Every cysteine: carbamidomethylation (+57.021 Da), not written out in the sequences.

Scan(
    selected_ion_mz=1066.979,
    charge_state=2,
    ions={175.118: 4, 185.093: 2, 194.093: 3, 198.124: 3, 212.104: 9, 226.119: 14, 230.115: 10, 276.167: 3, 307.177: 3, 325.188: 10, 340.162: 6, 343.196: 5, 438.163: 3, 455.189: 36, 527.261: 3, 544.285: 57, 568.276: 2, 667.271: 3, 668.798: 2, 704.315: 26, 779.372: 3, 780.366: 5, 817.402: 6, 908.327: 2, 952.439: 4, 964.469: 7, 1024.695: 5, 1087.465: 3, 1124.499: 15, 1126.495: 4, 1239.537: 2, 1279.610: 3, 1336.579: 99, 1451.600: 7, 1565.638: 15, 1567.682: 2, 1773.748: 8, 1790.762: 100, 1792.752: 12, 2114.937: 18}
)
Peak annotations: y1+ at 175.118, int(PQ-CO) at 198.124, b2-H2O+ at 212.104, int(PQ) at 226.119, b2+ at 230.115, y2+ at 276.167, b3-H2O+ at 325.188, int(PQN) at 340.162, b3+ at 343.196, int(PQND) at 455.189, y5-NH3+ at 527.261, y5+ at 544.285, int(PQNDPD) at 667.271, y11++ at 668.798, y6+ at 704.315, b7-H2O+ at 779.372, b7-NH3+ at 780.366, y7+ at 817.402, y16++ at 952.439, y8+ at 964.469, y9+ at 1124.499, y10+ at 1239.537, y11+ at 1336.579, y12+ at 1451.600, y13+ at 1565.638, y15-NH3+ at 1773.748, y15+ at 1790.762
Rank 1: QTLPQNDPDCFLCPGNTR (secure, 99%)
Modified residues: only the fixed ones; Calculated mass: 2131.9415 Da; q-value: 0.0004; Protein: Galactose-1-phosphate uridylyltransferase (galT, A0A7H8UJX6); Position in protein: 43-60; Organism: Enterobacter cloacae; Stretches of unproven order: Q1-T2, P4-Q5, P14-N16

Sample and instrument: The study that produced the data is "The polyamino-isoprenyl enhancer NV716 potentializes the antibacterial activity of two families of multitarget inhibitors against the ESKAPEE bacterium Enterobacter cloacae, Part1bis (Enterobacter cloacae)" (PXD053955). Taxonomy: Enterobacter cloacae. Digestion was done with trypsin. The mass spectrometer was Q Exactive Plus. The peak lists were processed by MaxQuant, which moves fragments of known charge to their 1+ m/z.